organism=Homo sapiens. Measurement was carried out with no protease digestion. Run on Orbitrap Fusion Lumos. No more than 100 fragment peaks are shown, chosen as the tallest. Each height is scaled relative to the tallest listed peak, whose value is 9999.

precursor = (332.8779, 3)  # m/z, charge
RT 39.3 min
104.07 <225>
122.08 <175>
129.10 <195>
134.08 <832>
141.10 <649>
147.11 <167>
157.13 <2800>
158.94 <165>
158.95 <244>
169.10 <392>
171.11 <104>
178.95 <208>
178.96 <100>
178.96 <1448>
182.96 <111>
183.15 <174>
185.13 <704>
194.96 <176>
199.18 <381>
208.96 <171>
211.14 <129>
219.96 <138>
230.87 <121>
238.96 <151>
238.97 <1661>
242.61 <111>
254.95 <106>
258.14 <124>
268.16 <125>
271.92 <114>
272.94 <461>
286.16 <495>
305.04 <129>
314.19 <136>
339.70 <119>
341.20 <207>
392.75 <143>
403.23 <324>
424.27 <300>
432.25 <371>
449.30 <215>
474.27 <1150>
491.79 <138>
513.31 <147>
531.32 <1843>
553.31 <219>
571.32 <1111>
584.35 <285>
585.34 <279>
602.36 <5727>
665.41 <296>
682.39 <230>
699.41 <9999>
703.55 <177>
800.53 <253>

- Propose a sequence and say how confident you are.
  ALLPAVREK, probability 0.99

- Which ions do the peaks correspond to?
  147.11,y1
432.25,y3
531.32,y4
602.36,y5
699.41,y6
185.13,b2
129.10,y1-H2O
258.14,y2-H2O
513.31,y4-H2O
584.35,y5-H2O
585.34,y5-NH3
682.39,y6-NH3
341.20,y6-H2O++
157.13,a2
141.10,PA-CO internal
169.10,PA internal
171.11,AV internal
183.15,LP-CO internal
211.14,LP internal
268.16,PAV internal
424.27,PAVR internal
553.31,PAVRE internal

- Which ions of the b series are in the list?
  b2.

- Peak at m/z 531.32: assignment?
  m/z 531.32 is assigned as y4, that is, the last 4 residues (VREK), charge 1+.